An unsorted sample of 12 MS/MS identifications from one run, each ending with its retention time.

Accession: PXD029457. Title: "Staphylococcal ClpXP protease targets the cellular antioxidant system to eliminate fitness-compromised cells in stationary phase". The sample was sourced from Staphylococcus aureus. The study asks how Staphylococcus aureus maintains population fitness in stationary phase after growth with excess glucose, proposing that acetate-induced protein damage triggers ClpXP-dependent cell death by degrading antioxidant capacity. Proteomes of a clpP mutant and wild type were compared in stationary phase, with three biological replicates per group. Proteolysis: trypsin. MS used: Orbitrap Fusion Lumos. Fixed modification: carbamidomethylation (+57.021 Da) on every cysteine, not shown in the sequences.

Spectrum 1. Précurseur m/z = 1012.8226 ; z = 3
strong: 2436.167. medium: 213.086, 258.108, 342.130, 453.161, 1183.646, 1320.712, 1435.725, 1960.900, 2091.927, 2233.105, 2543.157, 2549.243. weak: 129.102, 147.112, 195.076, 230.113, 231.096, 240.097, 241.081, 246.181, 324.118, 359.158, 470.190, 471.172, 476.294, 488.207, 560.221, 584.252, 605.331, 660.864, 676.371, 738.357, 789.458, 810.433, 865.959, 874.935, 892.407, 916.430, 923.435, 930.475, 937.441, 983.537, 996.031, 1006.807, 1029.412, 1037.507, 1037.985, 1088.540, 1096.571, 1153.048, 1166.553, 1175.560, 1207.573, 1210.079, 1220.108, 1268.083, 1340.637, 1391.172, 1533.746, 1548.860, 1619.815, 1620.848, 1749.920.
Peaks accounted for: 147.112: y1 +K, 246.181: y2 +V, 476.294: y4 +MV, 605.331: y5 +E, 676.371: y6 +A, 789.458: y7 +L, 983.537: y9 +GH, 1183.646: y11 +SL, 1320.712: y12 +H, 660.864: y12++, 1435.725: y13 +D, 810.433: y15++ +AI, 2436.167: y22, 2549.243: y23 +L, 258.108: b2 +QE, 359.158: b3 +T, 488.207: b4 +E, 129.102: y1-H2O, 865.959: y16-H2O++, 930.475: y17-NH3++, 1166.553: y21-NH3++, 1210.079: y22-NH3++, 240.097: b2-H2O, 241.081: b2-NH3, 342.130: b3-NH3, 470.190: b4-H2O, 471.172: b4-NH3, 584.252: b5-NH3, 1029.412: b9-H2O, 1207.573: b22-H2O++, 2543.157: b23-H2O, 230.113: a2, 1006.807: p-H2O+++, 213.086: int. ET-H2O, 231.096: int. ET
Candidate peptides: {"QETELSDDELQEAIDHSLGHLAEMVVK": 0.99}
Eluted at 122.3 min

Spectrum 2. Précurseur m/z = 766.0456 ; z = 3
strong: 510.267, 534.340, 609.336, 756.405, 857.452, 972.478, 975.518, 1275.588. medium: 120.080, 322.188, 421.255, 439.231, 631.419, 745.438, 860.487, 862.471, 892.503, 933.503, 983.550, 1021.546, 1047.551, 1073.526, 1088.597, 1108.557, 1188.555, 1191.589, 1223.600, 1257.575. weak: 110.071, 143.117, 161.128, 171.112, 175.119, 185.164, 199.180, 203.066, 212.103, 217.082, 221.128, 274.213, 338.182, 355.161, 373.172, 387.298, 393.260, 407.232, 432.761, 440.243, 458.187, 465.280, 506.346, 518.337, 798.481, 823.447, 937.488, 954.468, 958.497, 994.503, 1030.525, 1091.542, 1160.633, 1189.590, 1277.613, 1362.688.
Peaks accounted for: 175.119: y1 +R, 338.182: y2 +Y, 439.231: y3 +T, 510.267: y4 +A, 609.336: y5 +V, 756.405: y6 +F, 857.452: y7 +T, 972.478: y8 +D, 1073.526: y9 +T, 1188.555: y10 +D, 1275.588: y11 +S, 421.255: b4, 534.340: b5 +L, 745.438: b7 +PN, 892.503: b8 +F, 1021.546: b9 +E, 1223.600: b11 +SD, 954.468: y8-H2O, 1257.575: y11-H2O, 1091.542: b10-NH3, 185.164: a2, 393.260: a4, 506.346: a5, 203.066: int. SD, 212.103: int. PN, 217.082: int. ES, 322.188: int. IAH, 110.071: immonium H, 120.080: immonium F
Candidate peptides: {"VIAHLPNFESDTDTFVATYR": 0.99}
Likely interfering peptide: GLDSLNADQLVM[Oxidation]LK, 2+, precursor 766.90. Ions: 171.112: b2, 373.172: b4, 407.232: y3, 862.471: y7, 933.503: y8, 1047.551: y9, 1160.633: y10, 1362.688: y12
Eluted at 89.8 min

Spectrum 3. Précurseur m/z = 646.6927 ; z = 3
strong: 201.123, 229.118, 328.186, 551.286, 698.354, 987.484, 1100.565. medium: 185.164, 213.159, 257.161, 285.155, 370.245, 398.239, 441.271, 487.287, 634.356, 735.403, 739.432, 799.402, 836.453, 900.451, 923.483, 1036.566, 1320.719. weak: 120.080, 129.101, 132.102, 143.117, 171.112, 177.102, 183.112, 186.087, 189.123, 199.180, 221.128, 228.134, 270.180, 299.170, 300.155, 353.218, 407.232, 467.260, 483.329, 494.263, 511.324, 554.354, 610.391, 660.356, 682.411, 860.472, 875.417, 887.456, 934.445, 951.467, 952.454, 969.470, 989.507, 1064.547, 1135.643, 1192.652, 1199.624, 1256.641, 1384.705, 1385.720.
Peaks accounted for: 407.232: y3 +M[Oxidation]LK, 494.263: y4 +S, 551.286: y5 +G, 698.354: y6 +F, 799.402: y7 +T, 900.451: y8 +T, 987.484: y9 +S, 1100.565: y10 +L, 1199.624: y11 +V, 1256.641: y12 +G, 1384.705: y14 +GA, 229.118: b2 +DI, 328.186: b3 +V, 441.271: b4 +L, 554.354: b5 +I, 682.411: b7 +GA, 739.432: b8 +G, 129.101: y1-H2O, 487.287: y5-CH4SO, 634.356: y6-CH4SO, 735.403: y7-CH4SO, 836.453: y8-CH4SO, 923.483: y9-CH4SO, 969.470: y9-H2O, 1036.566: y10-CH4SO, 1192.652: y12-CH4SO, 1320.719: y14-CH4SO, 201.123: a2, 143.117: int. IG-CO, 171.112: int. IG, 185.164: int. IV-CO, 186.087: int. GAG, 213.159: int. IV, 228.134: int. AGV, 270.180: int. GVL, 285.155: int. GAGV, 299.170: int. IGAG, 120.080: immonium F, 1385.720: y14 isotope
Candidate peptides: {"DIVLIGAGVLSTTFGSM[Oxidation]LK": 0.99}
Eluted at 128.4 min

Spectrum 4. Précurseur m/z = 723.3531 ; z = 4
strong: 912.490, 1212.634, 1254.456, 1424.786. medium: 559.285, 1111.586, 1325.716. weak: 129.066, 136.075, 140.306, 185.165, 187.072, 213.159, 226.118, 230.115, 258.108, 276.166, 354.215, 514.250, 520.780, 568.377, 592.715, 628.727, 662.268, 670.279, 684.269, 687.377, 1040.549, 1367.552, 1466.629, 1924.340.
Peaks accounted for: 276.166: y2 +TR, 559.285: y5 +PGE, 687.377: y6 +K, 912.490: y8 +PQ, 1040.549: y10 +GA, 520.780: y10++, 1111.586: y11 +A, 1212.634: y12 +T, 1325.716: y13 +I, 1424.786: y14 +V, 129.066: b2 +AG, 258.108: b3 +E, 1254.456: b11, 1367.552: b12 +L, 684.269: b12++, 230.115: a3, 185.165: int. LV-CO, 187.072: int. GE, 213.159: int. LV, 226.118: int. PQ, 354.215: int. PQK, 136.075: immonium Y
Candidate peptides: {"AGEYEDCKDADLVVITAGAPQKPGETR": 0.99}
Eluted at 42.3 min

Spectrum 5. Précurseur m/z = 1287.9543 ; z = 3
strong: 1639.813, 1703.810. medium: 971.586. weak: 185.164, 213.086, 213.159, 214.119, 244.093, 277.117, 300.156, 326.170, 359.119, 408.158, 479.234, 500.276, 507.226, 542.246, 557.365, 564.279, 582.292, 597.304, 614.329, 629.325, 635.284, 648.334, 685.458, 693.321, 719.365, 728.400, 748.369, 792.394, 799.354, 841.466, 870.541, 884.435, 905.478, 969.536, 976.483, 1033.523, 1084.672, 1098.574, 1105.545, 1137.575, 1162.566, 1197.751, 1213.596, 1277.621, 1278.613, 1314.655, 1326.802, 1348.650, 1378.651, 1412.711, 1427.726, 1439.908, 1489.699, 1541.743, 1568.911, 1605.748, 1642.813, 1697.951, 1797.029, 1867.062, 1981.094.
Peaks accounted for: 564.279: y4, 693.321: y5 +E, 792.394: y6 +V, 905.478: y7 +L, 1033.523: y8 +Q, 1162.566: y9 +E, 1378.651: y11 +TD, 1703.810: y14 +PDL, 277.117: b2 +FE, 408.158: b3 +M, 507.226: b4 +V, 635.284: b5 +Q, 748.369: b6 +I, 976.483: b8 +LD, 1489.699: b13, 629.325: y5-CH4SO, 969.536: y8-CH4SO, 1098.574: y9-CH4SO, 1213.596: y10-CH4SO, 1314.655: y11-CH4SO, 1427.726: y12-CH4SO, 1639.813: y14-CH4SO, 1605.748: y28-NH3++, 479.234: a4, 326.170: int. PDL, 359.119: int. DEN, 542.246: int. PDLTD
Candidate peptides: {"FEMVQILDENGNVVNEDLVPDLTDEQLVELM[Oxidation]ER": 0.99}
Eluted at 132.9 min

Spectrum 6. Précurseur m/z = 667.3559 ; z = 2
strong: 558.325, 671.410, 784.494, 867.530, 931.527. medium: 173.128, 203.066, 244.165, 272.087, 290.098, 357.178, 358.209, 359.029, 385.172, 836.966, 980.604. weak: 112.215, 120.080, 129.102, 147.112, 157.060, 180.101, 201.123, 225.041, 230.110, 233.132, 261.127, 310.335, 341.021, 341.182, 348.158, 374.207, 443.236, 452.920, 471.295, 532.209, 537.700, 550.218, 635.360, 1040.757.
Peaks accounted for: 147.112: y1 +K, 244.165: y2 +P, 358.209: y3 +N, 471.295: y4 +I, 558.325: y5 +S, 671.410: y6 +L, 784.494: y7 +I, 931.527: y8 +M[Oxidation], 203.066: b2 +SD, 290.098: b3 +S, 550.218: b5 +IM[Oxidation], 129.102: y1-H2O, 341.182: y3-NH3, 867.530: y8-CH4SO, 272.087: b3-H2O, 385.172: b4-H2O, 532.209: b5-H2O, 635.360: p-CH4SO++, 173.128: int. SI-CO, 201.123: int. SI, 233.132: int. IM[Oxidation]-CO, 261.127: int. IM[Oxidation], 348.158: int. SIM[Oxidation]
Candidate peptides: {"SDSIM[Oxidation]ILSINPK": 0.99}
Eluted at 67.7 min

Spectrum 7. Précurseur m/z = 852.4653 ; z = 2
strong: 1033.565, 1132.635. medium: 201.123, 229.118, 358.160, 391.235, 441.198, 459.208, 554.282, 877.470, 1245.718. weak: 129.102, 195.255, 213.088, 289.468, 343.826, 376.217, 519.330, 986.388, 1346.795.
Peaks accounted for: 391.235: y3 +PFK, 519.330: y4 +K, 877.470: y7 +QTE, 1033.565: y9 +GV, 1132.635: y10 +V, 1245.718: y11 +I, 229.118: b2 +DL, 358.160: b3 +E, 459.208: b4 +T, 129.102: y1-H2O, 441.198: b4-H2O, 554.282: b5-H2O, 201.123: a2
Candidate peptides: {"DLETIVGVQTEKPFK": 0.99}
Eluted at 66.9 min

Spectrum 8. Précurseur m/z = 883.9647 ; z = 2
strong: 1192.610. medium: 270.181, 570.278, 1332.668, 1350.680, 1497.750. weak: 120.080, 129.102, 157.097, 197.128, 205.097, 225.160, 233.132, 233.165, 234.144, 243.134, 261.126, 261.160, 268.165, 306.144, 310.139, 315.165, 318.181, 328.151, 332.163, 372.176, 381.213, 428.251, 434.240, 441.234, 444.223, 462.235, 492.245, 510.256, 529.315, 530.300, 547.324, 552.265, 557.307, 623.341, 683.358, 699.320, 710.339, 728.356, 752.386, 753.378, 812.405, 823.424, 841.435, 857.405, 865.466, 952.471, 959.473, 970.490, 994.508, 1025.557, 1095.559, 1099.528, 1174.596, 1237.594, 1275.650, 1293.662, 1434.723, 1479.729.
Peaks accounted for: 234.144: y2 +SK, 381.213: y3 +F, 510.256: y4 +E, 623.341: y5 +I, 752.386: y6 +E, 865.466: y7 +L, 994.508: y8 +E, 1095.559: y9 +T, 1192.610: y10 +P, 1293.662: y11 +T, 1350.680: y12 +G, 1497.750: y13 +F, 157.097: b2 +GV, 270.181: b3 +L, 492.245: y4-H2O, 1174.596: y10-H2O, 1275.650: y11-H2O, 1332.668: y12-H2O, 1479.729: y13-H2O, 557.307: b6-H2O, 129.102: a2, 205.097: int. FG, 233.165: int. LF-CO, 243.134: int. EL, 261.160: int. LF, 306.144: int. FGT, 310.139: int. PTE-H2O, 318.181: int. LFG, 328.151: int. PTE, 372.176: int. ELE, 441.234: int. PTEL, 570.278: int. PTELE, 683.358: int. PTELEI, 120.080: immonium F
Candidate peptides: {"GVLFGTPTELEIEFSK": 0.99}
Eluted at 118.1 min

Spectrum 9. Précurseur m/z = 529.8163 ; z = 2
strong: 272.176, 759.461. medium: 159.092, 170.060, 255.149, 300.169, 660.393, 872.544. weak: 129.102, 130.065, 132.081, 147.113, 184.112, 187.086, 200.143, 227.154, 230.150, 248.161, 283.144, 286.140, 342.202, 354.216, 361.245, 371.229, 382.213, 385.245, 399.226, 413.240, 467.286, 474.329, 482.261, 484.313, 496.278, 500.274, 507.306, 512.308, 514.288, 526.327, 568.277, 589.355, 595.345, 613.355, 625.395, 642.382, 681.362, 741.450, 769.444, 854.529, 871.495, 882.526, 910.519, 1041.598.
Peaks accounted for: 147.113: y1 +K, 248.161: y2 +T, 361.245: y3 +L, 474.329: y4 +L, 589.355: y5 +D, 660.393: y6 +A, 759.461: y7 +V, 872.544: y8 +L, 300.169: b2 +WL, 129.102: y1-H2O, 230.150: y2-H2O, 642.382: y6-H2O, 741.450: y7-H2O, 371.229: y7-H2O++, 854.529: y8-H2O, 272.176: a2, 286.140: int. VAD, 342.202: int. DLL, 399.226: int. LVAD, 413.240: int. ADLL, 159.092: immonium W
Candidate peptides: {"WLVADLLTK": 0.99}
Eluted at 110.7 min

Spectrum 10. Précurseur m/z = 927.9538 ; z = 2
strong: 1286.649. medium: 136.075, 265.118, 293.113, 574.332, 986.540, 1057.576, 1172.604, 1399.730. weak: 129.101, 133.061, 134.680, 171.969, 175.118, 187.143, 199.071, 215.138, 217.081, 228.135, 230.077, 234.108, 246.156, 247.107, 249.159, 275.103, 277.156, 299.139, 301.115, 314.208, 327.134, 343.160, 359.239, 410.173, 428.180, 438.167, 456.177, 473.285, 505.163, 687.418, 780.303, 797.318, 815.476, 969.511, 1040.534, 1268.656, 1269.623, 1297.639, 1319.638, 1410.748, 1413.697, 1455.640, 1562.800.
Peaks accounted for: 175.118: y1 +R, 246.156: y2 +A, 359.239: y3 +L, 473.285: y4 +N, 574.332: y5 +T, 687.418: y6 +I, 815.476: y7 +Q, 986.540: y9 +GN, 1057.576: y10 +A, 1172.604: y11 +D, 1286.649: y12 +N, 1399.730: y13 +I, 1562.800: y14 +Y, 293.113: b2 +EY, 456.177: b3 +Y, 969.511: y9-NH3, 1269.623: y12-NH3, 275.103: b2-H2O, 438.167: b3-H2O, 265.118: a2, 428.180: a3, 187.143: int. IT-CO, 215.138: int. IT, 228.135: int. IN, 230.077: int. ND, 249.159: int. YI-CO, 277.156: int. YI, 299.139: int. YY-CO, 301.115: int. NDA, 327.134: int. YY, 343.160: int. IND, 136.075: immonium Y
Candidate peptides: {"EYYINDAGNQITNLAR": 0.99}
Eluted at 71.6 min

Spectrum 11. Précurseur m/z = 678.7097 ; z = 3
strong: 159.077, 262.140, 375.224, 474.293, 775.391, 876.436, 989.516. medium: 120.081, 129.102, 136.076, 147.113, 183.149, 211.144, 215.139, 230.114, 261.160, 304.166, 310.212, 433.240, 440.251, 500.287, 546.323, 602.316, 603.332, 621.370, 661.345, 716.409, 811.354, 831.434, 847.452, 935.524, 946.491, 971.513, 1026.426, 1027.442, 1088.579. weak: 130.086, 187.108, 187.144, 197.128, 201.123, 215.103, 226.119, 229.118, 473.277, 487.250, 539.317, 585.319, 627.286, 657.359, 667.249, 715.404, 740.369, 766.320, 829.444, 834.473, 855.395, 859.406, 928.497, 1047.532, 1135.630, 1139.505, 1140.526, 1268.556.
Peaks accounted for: 147.113: y1 +K, 433.240: y4 +SQA, 546.323: y5 +L, 661.345: y6 +D, 775.391: y7 +N, 876.436: y8 +T, 989.516: y9 +L, 1088.579: y10 +V, 304.166: b3 +VGF, 847.452: b8, 130.086: y1-NH3, 201.123: y2-NH3, 859.406: y8-NH3, 971.513: y9-H2O, 585.319: y11-H2O++, 500.287: b5-H2O, 829.444: b8-H2O, 928.497: b9-H2O, 129.102: a2, 120.081: immonium F
Candidate peptides: {"VGFITITDVVLTNDLSQAK": 0.99}
Eluted at 123.1 min

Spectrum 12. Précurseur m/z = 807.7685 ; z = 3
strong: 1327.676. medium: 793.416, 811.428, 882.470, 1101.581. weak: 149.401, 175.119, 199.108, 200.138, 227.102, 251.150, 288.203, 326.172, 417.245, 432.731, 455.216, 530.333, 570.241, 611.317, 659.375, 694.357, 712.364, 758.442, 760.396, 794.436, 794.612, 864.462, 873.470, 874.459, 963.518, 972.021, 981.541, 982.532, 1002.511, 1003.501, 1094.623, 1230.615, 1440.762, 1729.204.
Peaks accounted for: 175.119: y1 +R, 288.203: y2 +I, 417.245: y3 +E, 530.333: y4 +I, 659.375: y5 +E, 758.442: y6 +V, 873.470: y7 +D, 1002.511: y8 +E, 1101.581: y9 +V, 1230.615: y10 +E, 1327.676: y11 +P, 1440.762: y12 +L, 251.150: b2 +IH, 611.317: b6, 712.364: b7 +T, 811.428: b8 +V, 882.470: b9 +A, 981.541: b10 +V, 1094.623: b11 +L, 694.357: b7-H2O, 793.416: b8-H2O, 864.462: b9-H2O, 432.731: b9-H2O++, 963.518: b10-H2O, 199.108: int. PE-CO, 227.102: int. PE, 326.172: int. PEV, 455.216: int. PEVE, 570.241: int. PEVED
Candidate peptides: {"IHTSTATVAVLPEVEDVEIEIR": 0.99}
Eluted at 102.8 min